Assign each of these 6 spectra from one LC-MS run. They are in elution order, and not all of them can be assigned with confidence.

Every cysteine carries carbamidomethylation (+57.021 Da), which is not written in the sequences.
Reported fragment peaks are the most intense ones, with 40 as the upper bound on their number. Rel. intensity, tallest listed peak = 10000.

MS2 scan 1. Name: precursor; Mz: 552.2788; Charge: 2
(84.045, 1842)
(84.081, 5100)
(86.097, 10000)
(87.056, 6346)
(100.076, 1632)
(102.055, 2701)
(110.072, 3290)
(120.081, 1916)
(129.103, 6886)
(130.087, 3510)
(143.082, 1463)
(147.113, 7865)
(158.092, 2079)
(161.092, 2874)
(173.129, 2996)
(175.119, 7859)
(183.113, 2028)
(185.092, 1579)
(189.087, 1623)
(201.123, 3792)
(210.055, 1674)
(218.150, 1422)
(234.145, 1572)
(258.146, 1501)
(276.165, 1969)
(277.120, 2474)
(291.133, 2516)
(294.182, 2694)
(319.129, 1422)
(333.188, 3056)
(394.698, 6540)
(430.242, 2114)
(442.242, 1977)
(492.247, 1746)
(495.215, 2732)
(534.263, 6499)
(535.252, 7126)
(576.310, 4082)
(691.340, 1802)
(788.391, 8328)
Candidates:
1. LSNPDGDRTK selected as M+1, probability 0.98
Modifications: none | Calculated monoisotopic mass: 1101.5415 Da | Order not fixed by the main ion series: L1-S2, G6-T9
Identified fragments: 147.113 [y1 +K] | 576.310 [y5] | 691.340 [y6 +D] | 788.391 [y7 +P] | 394.698 [y7(2+)] | 201.123 [b2 +LS] | 129.103 [y1-H2O] | 130.087 [y1-NH3] | 183.113 [b2-H2O] | 173.129 [a2] | 84.081 [Imm-K-NH3] | 86.097 [Imm-L/I] | 87.056 [Imm-N]

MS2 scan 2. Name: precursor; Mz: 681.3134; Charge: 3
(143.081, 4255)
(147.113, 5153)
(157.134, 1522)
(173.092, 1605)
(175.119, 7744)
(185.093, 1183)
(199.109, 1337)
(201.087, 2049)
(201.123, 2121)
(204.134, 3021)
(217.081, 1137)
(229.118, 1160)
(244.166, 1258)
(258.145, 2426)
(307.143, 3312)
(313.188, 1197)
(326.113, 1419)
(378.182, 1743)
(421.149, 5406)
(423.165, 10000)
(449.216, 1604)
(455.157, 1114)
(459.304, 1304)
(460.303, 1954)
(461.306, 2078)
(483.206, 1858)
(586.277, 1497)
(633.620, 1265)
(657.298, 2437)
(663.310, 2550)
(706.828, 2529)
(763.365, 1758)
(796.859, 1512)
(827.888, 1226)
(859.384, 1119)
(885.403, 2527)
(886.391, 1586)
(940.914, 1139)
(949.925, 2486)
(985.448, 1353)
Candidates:
1. AAEDELHERQEFHAACK selected as M+1, probability 0.99
Modifications: only the fixed ones | Calculated monoisotopic mass: 2039.9119 Da | Order not fixed by the main ion series: H7-F12
Identified fragments: 147.113 [y1 +K] | 307.143 [y2 +C] | 378.182 [y3 +A] | 449.216 [y4 +A] | 586.277 [y5 +H] | 706.828 [y11(2+)] | 763.365 [y12(2+) +L] | 827.888 [y13(2+) +E] | 885.403 [y14(2+) +D] | 949.925 [y15(2+) +E] | 633.620 [y15(3+)] | 985.448 [y16(2+) +A] | 657.298 [y16(3+)] | 143.081 [b2 +AA] | 796.859 [b13(2+)] | 940.914 [y15-H2O(2+)] | 859.384 [b15-NH3(2+)]

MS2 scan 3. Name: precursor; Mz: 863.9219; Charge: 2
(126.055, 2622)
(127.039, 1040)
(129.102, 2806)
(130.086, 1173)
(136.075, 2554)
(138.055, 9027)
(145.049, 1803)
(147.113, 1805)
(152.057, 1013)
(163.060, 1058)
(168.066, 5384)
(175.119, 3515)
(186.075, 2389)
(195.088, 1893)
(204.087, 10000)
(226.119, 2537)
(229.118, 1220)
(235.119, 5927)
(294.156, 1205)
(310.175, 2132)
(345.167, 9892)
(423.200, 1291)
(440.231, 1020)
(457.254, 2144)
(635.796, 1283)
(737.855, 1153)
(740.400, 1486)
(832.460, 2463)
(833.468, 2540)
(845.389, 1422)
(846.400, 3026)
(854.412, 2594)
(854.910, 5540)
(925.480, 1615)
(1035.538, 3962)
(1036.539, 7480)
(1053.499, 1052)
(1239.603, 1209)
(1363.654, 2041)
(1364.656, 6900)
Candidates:
1. HPQP(ox)YYGGAPSVPANR, probability 0.40
2. anything else, probability 0.60
Identified fragments: 175.119 [y1 +R] | 457.254 [y4 +PAN] | 740.400 [y7 +PSV] | 925.480 [y10 +GGA] | 1364.656 [y13 +P(ox)YY] | 235.119 [b2 +HP] | 635.796 [b12(2+)] | 440.231 [y4-NH3] | 737.855 [y14-H2O(2+)] | 345.167 [b3-H2O] | 854.910 [prec-H2O(2+)] | 226.119 [internal-GAP] | 136.075 [Imm-Y]

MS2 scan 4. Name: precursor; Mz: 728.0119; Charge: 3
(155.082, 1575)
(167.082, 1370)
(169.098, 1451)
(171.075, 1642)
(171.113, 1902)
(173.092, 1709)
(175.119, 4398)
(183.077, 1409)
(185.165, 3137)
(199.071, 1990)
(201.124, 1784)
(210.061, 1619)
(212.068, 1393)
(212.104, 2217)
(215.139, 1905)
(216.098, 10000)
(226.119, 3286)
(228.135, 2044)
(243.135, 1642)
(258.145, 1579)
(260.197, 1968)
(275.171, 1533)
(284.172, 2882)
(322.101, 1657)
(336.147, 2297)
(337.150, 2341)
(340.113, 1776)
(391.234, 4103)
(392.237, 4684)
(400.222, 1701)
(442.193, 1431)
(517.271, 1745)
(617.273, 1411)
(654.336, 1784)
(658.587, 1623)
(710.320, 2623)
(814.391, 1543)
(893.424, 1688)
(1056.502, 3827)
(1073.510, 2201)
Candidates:
1. TNYPNNSGFIYQQHGGQQK selected as M+1, probability 0.90
Modifications: none | Calculated monoisotopic mass: 2180.0035 Da | Order not fixed by the main ion series: T1-N2, Y3-I10, Y11-Q13, G15-Q17, Q18-K19
Identified fragments: 275.171 [y2 +QK] | 517.271 [y5 +GGQ] | 654.336 [y6 +H] | 1073.510 [y9 +YQQ] | 216.098 [b2 +TN] | 258.145 [y2-NH3] | 893.424 [y8-NH3] | 199.071 [b2-NH3]

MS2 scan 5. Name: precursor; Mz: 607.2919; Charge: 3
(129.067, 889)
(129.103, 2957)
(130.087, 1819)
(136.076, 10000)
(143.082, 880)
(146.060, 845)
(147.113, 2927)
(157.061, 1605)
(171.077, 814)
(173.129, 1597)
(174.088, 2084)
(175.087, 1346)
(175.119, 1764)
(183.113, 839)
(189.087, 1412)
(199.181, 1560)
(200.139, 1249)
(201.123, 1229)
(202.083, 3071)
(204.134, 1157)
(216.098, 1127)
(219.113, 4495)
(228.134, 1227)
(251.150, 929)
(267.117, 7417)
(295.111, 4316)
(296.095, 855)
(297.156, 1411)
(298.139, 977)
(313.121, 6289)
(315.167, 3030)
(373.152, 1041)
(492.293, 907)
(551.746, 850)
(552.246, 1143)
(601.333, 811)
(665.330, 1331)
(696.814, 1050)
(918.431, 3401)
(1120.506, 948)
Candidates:
1. NSLINSAW(ox)GNEEREGK, probability 0.40
2. anything else, probability 0.60
Identified fragments: 147.113 [y1 +K] | 204.134 [y2 +G] | 918.431 [y8] | 1120.506 [y9 +W(ox)] | 696.814 [y12(2+) +NSA] | 202.083 [b2 +NS] | 315.167 [b3 +L] | 129.103 [y1-H2O] | 130.087 [y1-NH3] | 551.746 [y9-H2O(2+)] | 552.246 [y9-NH3(2+)] | 297.156 [b3-H2O] | 298.139 [b3-NH3] | 174.088 [a2]

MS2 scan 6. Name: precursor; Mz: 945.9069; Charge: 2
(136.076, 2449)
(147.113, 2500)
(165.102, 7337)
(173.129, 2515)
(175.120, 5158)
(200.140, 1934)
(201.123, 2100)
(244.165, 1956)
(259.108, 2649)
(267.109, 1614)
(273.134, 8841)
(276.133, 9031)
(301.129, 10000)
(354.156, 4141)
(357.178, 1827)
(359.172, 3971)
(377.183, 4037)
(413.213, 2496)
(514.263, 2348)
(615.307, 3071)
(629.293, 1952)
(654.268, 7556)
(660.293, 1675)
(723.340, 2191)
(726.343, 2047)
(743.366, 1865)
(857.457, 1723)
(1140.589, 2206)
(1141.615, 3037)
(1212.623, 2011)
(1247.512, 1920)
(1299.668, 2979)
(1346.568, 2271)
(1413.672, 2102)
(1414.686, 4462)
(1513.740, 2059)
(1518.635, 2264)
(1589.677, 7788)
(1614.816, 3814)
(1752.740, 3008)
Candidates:
1. HYAGDVTYN(deam)VDGFCDR selected as M+1, probability 0.70
2. anything else, probability 0.30
Identified fragments: 175.120 [y1 +R] | 654.268 [y5] | 1247.512 [y10] | 1346.568 [y11 +V] | 1518.635 [y13 +GD] | 1589.677 [y14 +A] | 1752.740 [y15 +Y] | 301.129 [b2 +HY] | 354.156 [b3-H2O] | 273.134 [a2] | 136.076 [Imm-Y]

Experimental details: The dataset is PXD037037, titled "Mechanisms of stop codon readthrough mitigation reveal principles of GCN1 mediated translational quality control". Species in the dataset: Caenorhabditis elegans and Homo sapiens. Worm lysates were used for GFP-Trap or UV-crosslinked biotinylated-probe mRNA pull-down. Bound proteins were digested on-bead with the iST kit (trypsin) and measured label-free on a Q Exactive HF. Protein cleavage by trypsin. Spectra from Q Exactive HF, fragmentation method HCD.